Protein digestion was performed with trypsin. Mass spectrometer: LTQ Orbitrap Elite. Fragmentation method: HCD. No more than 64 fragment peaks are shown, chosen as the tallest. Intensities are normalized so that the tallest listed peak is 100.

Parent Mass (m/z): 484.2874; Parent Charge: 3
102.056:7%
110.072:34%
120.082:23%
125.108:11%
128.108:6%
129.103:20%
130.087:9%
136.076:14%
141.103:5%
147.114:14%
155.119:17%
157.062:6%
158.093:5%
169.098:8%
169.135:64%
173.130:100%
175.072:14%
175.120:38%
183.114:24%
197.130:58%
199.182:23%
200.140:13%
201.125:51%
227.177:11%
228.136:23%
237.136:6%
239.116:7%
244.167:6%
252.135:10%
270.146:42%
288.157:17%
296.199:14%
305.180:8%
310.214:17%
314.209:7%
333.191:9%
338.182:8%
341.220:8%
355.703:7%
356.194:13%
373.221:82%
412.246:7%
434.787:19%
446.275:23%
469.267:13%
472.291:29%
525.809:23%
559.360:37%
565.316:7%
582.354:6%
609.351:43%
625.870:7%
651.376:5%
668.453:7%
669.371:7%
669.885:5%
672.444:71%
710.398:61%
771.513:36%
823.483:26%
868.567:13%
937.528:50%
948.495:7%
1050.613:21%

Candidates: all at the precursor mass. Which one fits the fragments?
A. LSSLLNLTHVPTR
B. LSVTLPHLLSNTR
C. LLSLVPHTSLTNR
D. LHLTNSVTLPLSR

A, that is, LSSLLNLTHVPTR.

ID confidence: almost certain
Fragment annotation: 110.07 -> imm H, 157.06 -> SS-H2O internal, 158.09 -> y1-NH3, 173.13 -> a2, 175.07 -> SS internal, 175.12 -> y1, 183.11 -> b2-H2O, 199.18 -> LL-CO internal, 201.13 -> b2, 227.18 -> LL internal, 228.14 -> y4-NH3++, 237.14 -> HV internal, 239.12 -> TH internal, 270.15 -> b3-H2O, 288.16 -> b3, 305.18 -> y5++, 314.21 -> SLL internal, 338.18 -> THV internal, 341.22 -> LLN internal, 355.70 -> y6++, 356.19 -> y3-NH3, 373.22 -> y3, 412.25 -> y7++, 469.27 -> y8++, 472.29 -> y4, 525.81 -> y9++, 582.35 -> y10++, 609.35 -> y5, 625.87 -> y11++, 710.40 -> y6, 823.48 -> y7, 937.53 -> y8, 1050.61 -> y9
Probable second peptide in the scan: VPVLLLSAR (2+, m/z 484.32): 197.13 -> b2, 296.20 -> b3, 333.19 -> y3, 446.28 -> y4, 559.36 -> y5, 672.44 -> y6, 771.51 -> y7, 868.57 -> y8